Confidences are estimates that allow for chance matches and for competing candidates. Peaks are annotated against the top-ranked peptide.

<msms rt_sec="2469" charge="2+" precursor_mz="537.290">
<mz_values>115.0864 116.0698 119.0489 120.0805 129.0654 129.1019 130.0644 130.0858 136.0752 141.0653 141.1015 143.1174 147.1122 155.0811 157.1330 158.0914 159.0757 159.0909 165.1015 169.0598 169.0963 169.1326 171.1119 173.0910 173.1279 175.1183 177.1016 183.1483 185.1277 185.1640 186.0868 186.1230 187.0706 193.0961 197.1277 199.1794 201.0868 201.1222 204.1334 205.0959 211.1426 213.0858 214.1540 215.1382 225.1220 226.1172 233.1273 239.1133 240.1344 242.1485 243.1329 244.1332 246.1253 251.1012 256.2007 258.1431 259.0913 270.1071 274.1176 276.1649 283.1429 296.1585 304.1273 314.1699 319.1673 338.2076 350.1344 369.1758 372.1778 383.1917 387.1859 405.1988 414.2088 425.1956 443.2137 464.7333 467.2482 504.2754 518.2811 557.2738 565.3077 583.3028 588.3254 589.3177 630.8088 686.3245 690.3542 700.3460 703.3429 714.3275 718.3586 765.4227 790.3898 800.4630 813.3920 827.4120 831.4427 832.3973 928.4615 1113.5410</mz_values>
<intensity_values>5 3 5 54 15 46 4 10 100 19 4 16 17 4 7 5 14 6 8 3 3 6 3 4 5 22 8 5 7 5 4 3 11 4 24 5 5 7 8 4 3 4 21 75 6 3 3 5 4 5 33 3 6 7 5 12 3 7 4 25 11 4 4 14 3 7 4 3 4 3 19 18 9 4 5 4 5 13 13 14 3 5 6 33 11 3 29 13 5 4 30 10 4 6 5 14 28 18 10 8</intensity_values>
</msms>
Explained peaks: 129.1019 y1-H2O, 130.0858 y1-NH3, 147.1122 y1, 215.1382 a2, 225.1220 b2-H2O, 243.1329 b2, 258.1431 y2-H2O, 296.1585 int LEA-H2O, 314.1699 int LEA, 338.2076 b3-H2O, 372.1778 int IEE, 387.1859 y3-H2O, 405.1988 y3, 443.2137 int EAIE, 467.2482 b4-H2O, 518.2811 y4, 589.3177 y5, 700.3460 y6-H2O, 718.3586 y6, 831.4427 y7
Peptide: EILEAIEEK
Confidence: confident
Lower-ranked matches: nothing close
Molecular formula: C47H80N10O18
Backbone bonds with an ion: 6 of 8
Species: Phaeodactylum tricornutum
Order not fixed by the main ion series: E1-I2

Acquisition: The specimen is from Phaeodactylum tricornutum. Sample details: material: cells. The peptides result from digestion with trypsin. Instrument = Q Exactive Plus.